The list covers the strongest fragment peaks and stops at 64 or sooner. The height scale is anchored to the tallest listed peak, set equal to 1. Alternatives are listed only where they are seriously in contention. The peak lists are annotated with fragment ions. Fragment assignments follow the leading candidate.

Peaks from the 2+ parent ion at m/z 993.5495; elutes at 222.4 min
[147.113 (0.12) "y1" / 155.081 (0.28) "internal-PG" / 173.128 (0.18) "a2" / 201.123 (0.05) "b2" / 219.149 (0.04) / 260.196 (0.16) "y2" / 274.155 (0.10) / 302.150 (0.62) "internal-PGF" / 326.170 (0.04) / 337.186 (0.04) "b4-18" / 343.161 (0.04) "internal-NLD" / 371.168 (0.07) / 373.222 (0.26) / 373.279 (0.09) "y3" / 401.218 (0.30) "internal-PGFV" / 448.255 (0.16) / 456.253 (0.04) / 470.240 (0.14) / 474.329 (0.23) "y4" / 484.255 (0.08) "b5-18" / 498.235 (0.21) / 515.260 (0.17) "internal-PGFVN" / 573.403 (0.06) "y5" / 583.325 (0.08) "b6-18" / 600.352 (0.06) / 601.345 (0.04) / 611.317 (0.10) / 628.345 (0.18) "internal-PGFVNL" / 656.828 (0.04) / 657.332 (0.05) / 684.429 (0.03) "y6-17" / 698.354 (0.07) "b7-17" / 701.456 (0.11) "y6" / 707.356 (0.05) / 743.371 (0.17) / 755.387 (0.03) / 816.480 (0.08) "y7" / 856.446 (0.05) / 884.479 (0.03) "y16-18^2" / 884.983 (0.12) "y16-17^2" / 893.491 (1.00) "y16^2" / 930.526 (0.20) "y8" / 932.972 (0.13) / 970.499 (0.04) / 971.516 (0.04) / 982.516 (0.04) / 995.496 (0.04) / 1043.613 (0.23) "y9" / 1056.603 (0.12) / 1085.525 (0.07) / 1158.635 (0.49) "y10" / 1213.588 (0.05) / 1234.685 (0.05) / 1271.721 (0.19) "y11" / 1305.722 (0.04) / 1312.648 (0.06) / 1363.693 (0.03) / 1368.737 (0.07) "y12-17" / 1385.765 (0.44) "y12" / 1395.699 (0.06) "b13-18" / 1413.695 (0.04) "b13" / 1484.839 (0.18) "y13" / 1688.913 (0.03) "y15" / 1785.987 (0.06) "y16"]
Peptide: SIPGFVNLDLNDQVTLLK (confidence 0.99)
Theoretical neutral mass: 1985.0833 Da
Precursor error: +0.6 ppm
Observed mass: 1985.084 Da
Order not fixed by the main ion series: S1-I2, G4-F5

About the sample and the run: The origin of the sample is Homo sapiens. Recorded for this sample: strain: LoVo. Digestion: trypsin. Which fragmentation method? HCD.